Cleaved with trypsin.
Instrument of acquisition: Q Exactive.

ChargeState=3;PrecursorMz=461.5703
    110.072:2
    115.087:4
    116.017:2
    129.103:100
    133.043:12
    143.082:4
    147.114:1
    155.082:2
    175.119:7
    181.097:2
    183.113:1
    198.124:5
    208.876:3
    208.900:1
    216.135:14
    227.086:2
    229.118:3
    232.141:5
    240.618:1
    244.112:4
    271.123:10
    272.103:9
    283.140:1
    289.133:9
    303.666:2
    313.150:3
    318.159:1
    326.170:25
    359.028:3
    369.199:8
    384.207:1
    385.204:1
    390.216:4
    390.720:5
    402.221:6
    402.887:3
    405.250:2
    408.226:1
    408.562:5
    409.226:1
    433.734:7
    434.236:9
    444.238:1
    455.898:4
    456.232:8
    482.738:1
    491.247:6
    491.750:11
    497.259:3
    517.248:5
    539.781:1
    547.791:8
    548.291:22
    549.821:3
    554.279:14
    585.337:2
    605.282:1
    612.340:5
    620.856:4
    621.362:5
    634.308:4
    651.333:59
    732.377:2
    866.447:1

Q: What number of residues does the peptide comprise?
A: Residues: 12.

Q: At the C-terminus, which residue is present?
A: Arginine, i.e. R.

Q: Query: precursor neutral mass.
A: 1381.689 Da, i.e. (m/z − 1.00728) × 3.

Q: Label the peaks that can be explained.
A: 110.072: imm. H, 133.043: a1, 155.082: int PG, 175.119: y1, 198.124: int SK-H2O, 216.135: int SK, 229.118: int LD, 232.141: y2, 240.618: y4-NH3++, 271.123: b2-H2O, 272.103: b2-NH3, 283.140: int PGQ, 289.133: b2, 326.170: y6++, 369.199: y3, 384.207: b3-H2O, 390.216: y7++, 402.221: b3, 408.226: y11+++, 433.734: y8++, 455.898: precursor-NH3+++, 482.738: y9-NH3++, 491.247: y9++, 497.259: y4, 517.248: b4, 547.791: y10++, 554.279: y5, 634.308: y6-NH3, 651.333: y6, 732.377: b6

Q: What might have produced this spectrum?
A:
1. C(cam)KLDSKPGQHGR (confidence 0.99)